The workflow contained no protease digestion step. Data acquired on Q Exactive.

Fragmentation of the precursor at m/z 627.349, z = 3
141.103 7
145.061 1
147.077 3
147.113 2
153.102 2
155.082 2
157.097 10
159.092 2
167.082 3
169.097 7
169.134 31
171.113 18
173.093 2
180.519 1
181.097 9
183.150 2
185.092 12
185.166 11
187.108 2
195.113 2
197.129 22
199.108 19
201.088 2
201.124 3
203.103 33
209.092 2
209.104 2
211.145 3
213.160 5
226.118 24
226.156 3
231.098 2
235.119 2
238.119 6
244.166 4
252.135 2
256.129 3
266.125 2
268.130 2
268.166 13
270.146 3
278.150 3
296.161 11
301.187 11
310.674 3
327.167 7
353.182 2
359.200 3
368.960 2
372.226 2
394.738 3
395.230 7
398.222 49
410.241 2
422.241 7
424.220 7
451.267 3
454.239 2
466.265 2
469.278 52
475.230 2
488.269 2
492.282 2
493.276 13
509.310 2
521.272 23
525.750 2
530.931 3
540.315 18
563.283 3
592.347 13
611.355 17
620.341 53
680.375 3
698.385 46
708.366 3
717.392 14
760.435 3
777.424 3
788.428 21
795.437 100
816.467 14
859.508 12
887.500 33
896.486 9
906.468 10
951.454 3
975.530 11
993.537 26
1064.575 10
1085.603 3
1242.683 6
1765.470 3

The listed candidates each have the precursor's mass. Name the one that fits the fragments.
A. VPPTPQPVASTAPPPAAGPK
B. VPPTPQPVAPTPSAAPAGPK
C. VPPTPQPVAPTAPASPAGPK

Choose B, VPPTPQPVAPTPSAAPAGPK.

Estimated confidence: 0.98
Annotation: internal-AP-CO (141.103), y1 (147.113), internal-GP (155.082), internal-PS-CO (157.097), internal-PS-H2O (167.082), internal-AP (169.097), a2 (169.134), internal-VA (171.113), internal-PT-H2O (181.097), internal-PS (185.092), internal-PP (195.113), b2 (197.129), internal-PT (199.108), internal-PQ (226.118), y2-H2O (226.156), internal-PSA-H2O (238.119), y2 (244.166), internal-APT-H2O (252.135), internal-PSA (256.129), internal-PVA (268.166), internal-APT (270.146), internal-PPT-H2O (278.150), internal-PPT (296.161), y3 (301.187), internal-TPQ (327.167), y4 (372.226), b4 (395.230), y9^2+ (398.222), internal-PQPV (422.241), internal-PTPQ (424.220), internal-PVAPT (466.265), y5 (469.278), y11-H2O^2+ (488.269), b5 (492.282), internal-PQPVA (493.276), internal-PPTPQ (521.272), y6 (540.315), a6 (592.347), y7 (611.355), b6 (620.341), y8-H2O (680.375), y8 (698.385), b7 (717.392), y9-H2O (777.424), y9 (795.437), b8 (816.467), a9 (859.508), b9 (887.500), y10 (896.486), y11-H2O (975.530), y11 (993.537), y12 (1064.575), b11 (1085.603), y14-H2O (1242.683)